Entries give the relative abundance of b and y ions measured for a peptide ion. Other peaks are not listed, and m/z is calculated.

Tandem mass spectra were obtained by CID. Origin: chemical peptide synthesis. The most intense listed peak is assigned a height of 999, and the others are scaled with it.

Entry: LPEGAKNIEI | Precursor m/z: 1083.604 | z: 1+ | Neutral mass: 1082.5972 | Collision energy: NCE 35
           m/z (Th)  Relative intensity          assignment
===========================================================
            340.187                   3                 b3+
            397.208                   9                 b4+
            468.245                  83                 b5+
            488.271                  10                 y4+
            596.340                 304                 b6+
            616.366                 108                 y5+
            687.404                  19                 y6+
            710.383                 136                 b7+
            744.425                 309                 y7+
            823.467                 999                 b8+
            873.468                 103                 y8+
            952.510                 888                 b9+
            970.520                 248                 y9+
//

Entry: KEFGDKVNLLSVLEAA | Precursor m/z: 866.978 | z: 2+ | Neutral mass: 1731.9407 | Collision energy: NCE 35
           m/z (Th)  Relative intensity          assignment
===========================================================
            258.145                  10                 b2+
            290.135                  14                 y3+
            403.219                  44                 y4+
            405.213                  27                 b3+
            462.235                  10                 b4+
            502.287                  32                 y5+
            516.280                  21                b9++
            572.822                  84               b10++
            577.262                 148                 b5+
            578.850                   7               y11++
            589.319                  59                 y6+
            616.338                  43               b11++
            636.364                  12               y12++
            664.875                  38               y13++
            665.872                 211               b12++
            702.403                  48                 y7+
            705.357                 102                 b6+
            722.414                 384               b13++
            738.409                  19               y14++
            786.935                 714               b14++
            802.930                  18               y15++
            804.425                 196                 b7+
            815.487                  55                 y8+
            822.454                 999               b15++
            918.468                 113                 b8+
            929.530                  28                 y9+
           1028.599                  14                y10+
           1031.552                 239                 b9+
           1144.636                 577                b10+
           1156.694                 105                y11+
           1231.668                 160                b11+
           1271.721                  14                y12+
           1328.742                  28                y13+
           1330.737                 280                b12+
           1443.821                 100                b13+
           1475.810                  41                y14+
           1572.863                   4                b14+
           1604.853                  37                y15+
           1643.900                   1                b15+
//

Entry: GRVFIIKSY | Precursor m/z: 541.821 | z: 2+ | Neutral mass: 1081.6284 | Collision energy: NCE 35
           m/z (Th)  Relative intensity          assignment
===========================================================
            182.081                  85                 y1+
            214.130                  15                 b2+
            269.113                 267                 y2+
            287.179                   3                b5++
            312.192                   3                y5++
            313.198                   9                 b3+
            343.721                   7                b6++
            385.726                   3                y6++
            397.208                 193                 y3+
            407.769                  37                b7++
            435.260                   2                y7++
            451.285                 821                b8++
            460.267                 190                 b4+
            510.292                  87                 y4+
            513.311                  10                y8++
            573.351                 266                 b5+
            623.376                  15                 y5+
            686.435                 999                 b6+
            770.445                  11                 y6+
            814.530                 795                 b7+
            869.513                  18                 y7+
            901.562                  36                 b8+
//

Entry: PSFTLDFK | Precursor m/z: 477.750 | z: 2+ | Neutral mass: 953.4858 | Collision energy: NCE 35
           m/z (Th)  Relative intensity          assignment
===========================================================
            147.113                  34                 y1+
            185.092                  77                 b2+
            294.181                 937                 y2+
            312.174                   6                y5++
            332.160                  40                 b3+
            385.708                  18                y6++
            409.208                  43                 y3+
            429.224                  10                y7++
            433.208                  43                 b4+
            522.292                  58                 y4+
            546.292                  33                 b5+
            623.340                 151                 y5+
            661.319                 999                 b6+
            770.408                 361                 y6+
            808.388                  23                 b7+
            857.440                 231                 y7+
//

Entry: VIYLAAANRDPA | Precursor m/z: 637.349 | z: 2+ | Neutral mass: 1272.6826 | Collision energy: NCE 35
           m/z (Th)  Relative intensity          assignment
===========================================================
            187.108                 150                 y2+
            213.160                  46                 b2+
            302.135                 131                 y3+
            322.162                   1                y6++
            357.680                   2                y7++
            376.223                 120                 b3+
            449.741                   4                y9++
            458.236                 115                 y4+
            489.307                 105                 b4+
            531.272                 182               y10++
            560.344                 260                 b5+
            572.279                 383                 y5+
            587.814                  17               y11++
            592.825                 146               b11++
            643.316                 323                 y6+
            702.419                 253                 b7+
            714.353                 426                 y7+
            785.390                 288                 y8+
            816.461                  59                 b8+
            898.474                  89                 y9+
            972.562                 331                 b9+
           1061.537                 102                y10+
           1087.589                 999                b10+
           1174.621                   1                y11+
           1184.642                   1                b11+
//

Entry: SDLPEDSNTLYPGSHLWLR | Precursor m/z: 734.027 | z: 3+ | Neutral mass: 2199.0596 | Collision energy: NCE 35
           m/z (Th)  Relative intensity          assignment
===========================================================
            237.645                   1                y3++
            288.203                   9                 y2+
            316.150                  45                 b3+
            362.716                   1                y5++
            406.232                   1                y6++
            413.203                   4                 b4+
            474.282                   6                 y3+
            483.269                  92                y8++
            542.246                   4                 b5+
            564.801                  39                y9++
            587.366                   4                 y4+
            621.343                   7               y10++
            657.273                   8                 b6+
            671.867                  14               y11++
            724.425                   4                 y5+
            728.888                   1               y12++
            744.305                   2                 b7+
            772.404                  45               y13++
            807.358                   1               b15++
            811.457                   1                 y6+
            829.918                  46               y14++
            858.348                   2                 b8+
            863.900                   1               b16++
            868.479                   2                 y7+
            894.439                  67               y15++
            942.966                 999               y16++
            959.395                   2                 b9+
            965.532                  25                 y8+
            999.508                  47               y17++
           1013.481                   1               b18++
           1072.479                   9                b10+
           1128.595                   5                 y9+
           1235.543                   9                b11+
           1241.679                   1                y10+
           1332.595                   1                b12+
           1342.727                   1                y11+
           1456.770                   1                y12+
           1476.649                   1                b14+
//

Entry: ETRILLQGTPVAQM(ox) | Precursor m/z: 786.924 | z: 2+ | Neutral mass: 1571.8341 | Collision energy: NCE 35
           m/z (Th)  Relative intensity          assignment
===========================================================
            231.098                   1                 b2+
            294.112                  56                 y2+
            365.149                 212                 y3+
            387.199                  36                 b3+
            456.269                   1                b8++
            464.217                   9                 y4+
            500.283                  42                 b4+
            506.793                   4                b9++
            555.319                   5               b10++
            561.270                 971                 y5+
            604.854                  13               b11++
            613.367                 190                 b5+
            640.372                  42               b12++
            662.318                  77                 y6+
            671.879                  31               y12++
            704.401                  97               b13++
            719.339                 269                 y7+
            722.403                  17               y13++
            726.451                 311                 b6+
            847.398                 273                 y8+
            854.509                 455                 b7+
            911.531                  80                 b8+
            960.482                 204                 y9+
           1012.579                 999                 b9+
           1073.566                  61                y10+
           1109.631                   3                b10+
           1186.650                  42                y11+
           1208.700                 445                b11+
           1279.737                 203                b12+
           1342.751                   2                y12+
           1407.795                  77                b13+
//

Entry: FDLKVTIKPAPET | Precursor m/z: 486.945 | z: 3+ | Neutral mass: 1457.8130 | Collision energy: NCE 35
           m/z (Th)  Relative intensity          assignment
===========================================================
            263.103                  32                 b2+
            302.179                   5                b5++
            346.161                  12                 y3+
            352.703                   7                b6++
            376.187                   4                 b3+
            378.219                   2                y7++
            409.245                  10                b7++
            417.198                   1                 y4+
            428.742                   3                y8++
            473.292                  44                b8++
            478.277                  61                y9++
            504.282                   4                 b4+
            514.251                  11                 y5+
            542.324                   4               y10++
            557.337                  50               b10++
            598.866                  20               y11++
            603.350                   6                 b5+
            605.863                  28               b11++
            642.346                  10                 y6+
            656.380                   6               y12++
            670.385                 999               b12++
            704.398                  10                 b6+
            755.430                   3                 y7+
            817.482                  29                 b7+
            856.477                   1                 y8+
            955.546                   1                 y9+
           1042.630                   1                 b9+
           1083.641                   1                y10+
//

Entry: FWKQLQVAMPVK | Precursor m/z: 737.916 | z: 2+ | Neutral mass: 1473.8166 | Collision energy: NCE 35
           m/z (Th)  Relative intensity          assignment
===========================================================
            246.181                  22                 y2+
            334.155                 255                 b2+
            343.234                 386                 y3+
            416.229                   4                b6++
            443.265                  26                y8++
            462.250                  71                 b3+
            474.274                 371                 y4+
            501.282                  21                b8++
            507.294                  13                y9++
            545.312                 258                 y5+
            571.342                 999               y10++
            590.309                 257                 b4+
            615.329                  21               b10++
            644.380                 272                 y6+
            664.381                  94               y11++
            664.863                 138               b11++
            703.393                 156                 b5+
            772.439                 233                 y7+
            831.451                 136                 b6+
            885.523                 470                 y8+
            930.520                 135                 b7+
           1001.557                 286                 b8+
           1013.581                 835                 y9+
           1132.597                 532                 b9+
           1141.676                 313                y10+
           1229.650                   5                b10+
           1327.755                   2                y11+
           1328.718                  93                b11+
//

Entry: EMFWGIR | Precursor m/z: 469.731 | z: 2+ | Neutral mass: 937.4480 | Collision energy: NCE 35
           m/z (Th)  Relative intensity          assignment
===========================================================
            175.119                 202                 y1+
            261.090                  41                 b2+
            266.156                  10                y4++
            288.203                  75                 y2+
            339.690                 272                y5++
            345.224                 999                 y3+
            408.159                  21                 b3+
            531.304                 337                 y4+
            594.238                  12                 b4+
            651.260                   4                 b5+
            678.372                 144                 y5+
            764.344                  15                 b6+
            809.413                   3                 y6+
//